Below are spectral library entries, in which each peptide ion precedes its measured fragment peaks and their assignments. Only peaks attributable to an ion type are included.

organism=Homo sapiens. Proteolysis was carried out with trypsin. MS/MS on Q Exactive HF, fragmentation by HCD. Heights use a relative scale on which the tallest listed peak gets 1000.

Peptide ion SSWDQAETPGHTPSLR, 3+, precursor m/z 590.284
147.076[195] "a2"
159.092[1000] "immonium W"
175.119[245] "y1"
343.140[111] "b3-H2O"
346.697[102] "y6-H2O 2+"
355.701[123] "y6 2+"
423.732[180] "y8-H2O 2+"
432.737[464] "y8 2+"
472.290[457] "y4"
483.263[216] "y9 2+"
573.342[280] "y5"
574.304[129] "y11-H2O 2+"
583.305[201] "y11 2+"
638.324[112] "y12-H2O 2+"
638.819[193] "y12-NH3 2+"
704.843[139] "y13 2+"
767.414[123] "y7"
864.471[697] "y8"
965.514[199] "y9"
Certainty: 0.99